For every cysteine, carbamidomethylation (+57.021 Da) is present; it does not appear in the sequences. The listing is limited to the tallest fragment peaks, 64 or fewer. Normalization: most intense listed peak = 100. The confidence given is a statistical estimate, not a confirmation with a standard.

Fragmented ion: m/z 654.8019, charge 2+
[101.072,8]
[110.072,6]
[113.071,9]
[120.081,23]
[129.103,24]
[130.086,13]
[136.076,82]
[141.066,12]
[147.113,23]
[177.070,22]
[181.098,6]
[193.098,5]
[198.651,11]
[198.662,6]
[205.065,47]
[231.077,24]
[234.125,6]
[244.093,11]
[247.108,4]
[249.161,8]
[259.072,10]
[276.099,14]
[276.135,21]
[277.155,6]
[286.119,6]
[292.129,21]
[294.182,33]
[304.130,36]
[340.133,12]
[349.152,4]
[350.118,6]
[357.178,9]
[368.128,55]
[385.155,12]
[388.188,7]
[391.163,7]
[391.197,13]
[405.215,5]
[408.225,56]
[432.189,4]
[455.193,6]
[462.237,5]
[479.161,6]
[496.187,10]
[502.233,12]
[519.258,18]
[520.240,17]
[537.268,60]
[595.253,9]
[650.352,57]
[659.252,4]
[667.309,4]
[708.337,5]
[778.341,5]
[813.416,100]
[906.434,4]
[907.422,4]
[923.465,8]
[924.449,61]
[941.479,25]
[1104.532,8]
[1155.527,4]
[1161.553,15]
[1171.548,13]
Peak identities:
813.42,y6
136.08,immonium Y
924.45,y7-NH3
537.27,y4
650.35,y5
408.23,y3
368.13,b3
205.07,b2
304.13,b3-CH4SO
294.18,y2
941.48,y7
129.10,y1-H2O
147.11,y1
120.08,immonium F
177.07,a2
292.13,int YQ
519.26,y4-H2O
520.24,y4-NH3
1161.55,y9
130.09,y1-NH3
391.20,y3-NH3
141.07,b2-CH4SO
340.13,a3
244.09,int EN
496.19,b4
595.25,b5-CH4SO
357.18,int IEN
101.07,immonium Q
923.47,y7-H2O
1104.53,y8
391.16,int ENF
479.16,b4-NH3
277.16,y2-NH3
455.19,int YQY
350.12,b3-H2O
462.24,y7-H2O 2+
708.34,b6-CH4SO
405.22,int QYI
432.19,b4-CH4SO
349.15,int GYQ
659.25,b5
Best hit: M[+15.9949]GYQYIENFK - 99%
Mods: oxidation on M1; Error: +2.8 ppm; Backbone bonds with an ion: 9 of 9; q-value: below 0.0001; Protein match: Cytoplasmic filament protein A (cfpA, Q9RR47)

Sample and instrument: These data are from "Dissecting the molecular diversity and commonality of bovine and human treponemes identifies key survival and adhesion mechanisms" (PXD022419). Sample details: organism: Treponema phagedenis; material: cell pellet. Proteins were cut into peptides with trypsin. Measured on Q Exactive.